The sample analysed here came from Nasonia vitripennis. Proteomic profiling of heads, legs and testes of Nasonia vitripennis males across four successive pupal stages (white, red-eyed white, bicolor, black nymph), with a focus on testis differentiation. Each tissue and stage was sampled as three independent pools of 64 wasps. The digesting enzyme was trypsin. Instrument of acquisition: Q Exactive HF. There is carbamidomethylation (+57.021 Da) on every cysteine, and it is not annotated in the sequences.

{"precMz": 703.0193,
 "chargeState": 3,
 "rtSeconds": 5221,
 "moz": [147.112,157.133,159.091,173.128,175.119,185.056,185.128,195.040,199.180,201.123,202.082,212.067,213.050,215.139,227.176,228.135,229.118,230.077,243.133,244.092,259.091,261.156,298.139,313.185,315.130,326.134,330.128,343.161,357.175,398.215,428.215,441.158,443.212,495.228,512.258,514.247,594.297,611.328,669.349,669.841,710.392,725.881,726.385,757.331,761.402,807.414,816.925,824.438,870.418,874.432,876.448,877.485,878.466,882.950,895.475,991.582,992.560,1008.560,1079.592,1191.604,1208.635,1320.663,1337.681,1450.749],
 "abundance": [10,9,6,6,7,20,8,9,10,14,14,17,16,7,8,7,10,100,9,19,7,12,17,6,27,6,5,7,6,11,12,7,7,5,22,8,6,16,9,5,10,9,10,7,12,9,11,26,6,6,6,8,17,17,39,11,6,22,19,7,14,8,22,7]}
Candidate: DNIDQAIEEALANVVNHNK, firm
Elemental formula: C88H143N27O33
Calculated monoisotopic mass: 2106.0342 Da
Share of listed intensity explained: 81%
Bonds covered: 16 of 18
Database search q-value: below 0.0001
Neutral mass: 2106.036 Da
Residues the ladder does not order: D1-N2, D4-Q5
Marked peaks:
m/z 147.112: y1
m/z 261.156: y2
m/z 398.215: y3
m/z 512.258: y4
m/z 611.328: y5
m/z 710.392: y6
m/z 824.438: y7
m/z 895.475: y8
m/z 1008.560: y9
m/z 1079.592: y10
m/z 1208.635: y11
m/z 1337.681: y12
m/z 669.349: y12^2
m/z 1450.749: y13
m/z 725.881: y13^2
m/z 761.402: y14^2
m/z 882.950: y16^2
m/z 230.077: b2
m/z 343.161: b3
m/z 495.228: y4-17
m/z 594.297: y5-17
m/z 807.414: y7-17
m/z 1191.604: y11-17
m/z 1320.663: y12-17
m/z 816.925: y15-17^2
m/z 874.432: y16-17^2
m/z 212.067: b2-18
m/z 213.050: b2-17
m/z 326.134: b3-17
m/z 441.158: b4-17
m/z 202.082: a2
m/z 157.133: int AI-28
m/z 185.128: int AI
m/z 201.123: int ID-28
m/z 215.139: int IE-28
m/z 228.135: int NI
m/z 229.118: int ID
m/z 243.133: int IE
m/z 244.092: int DQ
m/z 259.091: int EE
m/z 313.185: int QAI
m/z 315.130: int DQA
m/z 330.128: int EEA
m/z 357.175: int IDQ
m/z 428.215: int IDQA
m/z 443.212: int AIEE
m/z 726.385: y13^2+i